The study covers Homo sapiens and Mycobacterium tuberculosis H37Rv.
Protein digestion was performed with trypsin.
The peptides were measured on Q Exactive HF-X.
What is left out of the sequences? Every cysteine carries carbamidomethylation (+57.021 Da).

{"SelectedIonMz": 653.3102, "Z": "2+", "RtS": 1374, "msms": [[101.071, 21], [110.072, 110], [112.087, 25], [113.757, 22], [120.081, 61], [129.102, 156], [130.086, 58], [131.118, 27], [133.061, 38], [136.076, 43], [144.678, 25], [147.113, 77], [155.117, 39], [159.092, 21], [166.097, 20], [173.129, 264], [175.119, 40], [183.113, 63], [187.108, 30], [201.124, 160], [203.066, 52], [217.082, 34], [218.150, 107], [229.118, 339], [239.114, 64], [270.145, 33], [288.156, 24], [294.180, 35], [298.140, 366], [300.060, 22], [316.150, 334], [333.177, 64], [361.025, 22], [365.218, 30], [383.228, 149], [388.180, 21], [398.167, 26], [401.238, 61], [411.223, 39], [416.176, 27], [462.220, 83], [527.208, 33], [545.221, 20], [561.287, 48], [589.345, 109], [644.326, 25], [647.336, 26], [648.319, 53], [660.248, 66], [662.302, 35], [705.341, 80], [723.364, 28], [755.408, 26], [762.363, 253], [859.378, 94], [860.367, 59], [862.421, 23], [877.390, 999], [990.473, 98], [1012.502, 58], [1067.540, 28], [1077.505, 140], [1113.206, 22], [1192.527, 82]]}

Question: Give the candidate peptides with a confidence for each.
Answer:
1) LDSIN[Deamidated]GGSVEDAK (near certain)

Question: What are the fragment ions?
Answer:
147.113 y1
218.150 y2
333.177 y3
462.220 y4
561.287 y5
648.319 y6
705.341 y7
762.363 y8
877.390 y9
990.473 y10
1077.505 y11
1192.527 y12
229.118 b2
316.150 b3
129.102 y1-H2O
130.086 y1-NH3
859.378 y9-H2O
860.367 y9-NH3
298.140 b3-H2O
411.223 b4-H2O
201.124 a2
288.156 a3
187.108 internal SV
203.066 internal DS

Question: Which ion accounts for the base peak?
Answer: The m/z 877.390 peak is y9, meaning the last 9 residues (NGGSVEDAK), charge 1+.